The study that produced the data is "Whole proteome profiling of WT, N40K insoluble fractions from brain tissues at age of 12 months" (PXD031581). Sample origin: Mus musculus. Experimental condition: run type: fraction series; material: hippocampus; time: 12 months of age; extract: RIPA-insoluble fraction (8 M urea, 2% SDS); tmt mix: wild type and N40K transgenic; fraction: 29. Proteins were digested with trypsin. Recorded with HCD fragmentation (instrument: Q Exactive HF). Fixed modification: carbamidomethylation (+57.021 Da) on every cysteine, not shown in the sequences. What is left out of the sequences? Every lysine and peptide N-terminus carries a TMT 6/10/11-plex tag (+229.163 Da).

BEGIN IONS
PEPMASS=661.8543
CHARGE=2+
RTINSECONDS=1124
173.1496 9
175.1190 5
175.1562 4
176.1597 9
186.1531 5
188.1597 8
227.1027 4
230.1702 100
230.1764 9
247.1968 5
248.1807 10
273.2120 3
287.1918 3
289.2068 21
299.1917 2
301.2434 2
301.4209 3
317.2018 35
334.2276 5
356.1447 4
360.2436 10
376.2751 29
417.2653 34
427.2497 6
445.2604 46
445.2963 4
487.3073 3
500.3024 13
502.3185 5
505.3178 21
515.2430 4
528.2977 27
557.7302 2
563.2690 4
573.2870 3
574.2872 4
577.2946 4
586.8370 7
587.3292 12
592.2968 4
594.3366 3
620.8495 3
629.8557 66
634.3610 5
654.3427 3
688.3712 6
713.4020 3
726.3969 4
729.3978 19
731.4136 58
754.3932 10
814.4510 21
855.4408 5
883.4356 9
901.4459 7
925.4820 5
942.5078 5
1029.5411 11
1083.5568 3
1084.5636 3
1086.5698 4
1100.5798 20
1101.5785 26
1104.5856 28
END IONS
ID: SQM(ox)PEEK
Conf.: very high, 99%
Molecular formula: C50[13C]8H97N11[15N]2O19S; Calculated mass: 1321.6953 Da; Precursor error: -1.0 ppm; Intensity explained: 63%; Bond coverage: 6 of 6; Protein: Plasma membrane calcium-transporting ATPase 2 (Atp2b2, Q9R0K7); Protein positions: 544-550; Neutral mass: 1321.694 Da; Order not shown by the fragments: none
What each peak is:
  230.1702 intact tag
  289.2068 a1+
  317.2018 b1+
  356.1447 PEE internal
  376.2751 y1+
  417.2653 a2+
  427.2497 b2-H2O+
  445.2604 b2+
  487.3073 y2-H2O+
  505.3178 y2+
  528.2977 b3-CH4SO+
  574.2872 b3-H2O+
  592.2968 b3+
  629.8557 p-CH4SO++
  634.3610 y3+
  713.4020 y4-H2O+
  731.4136 y4+
  754.3932 b5-CH4SO+
  814.4510 y5-CH4SO+
  883.4356 b6-CH4SO+
  942.5078 y6-CH4SO+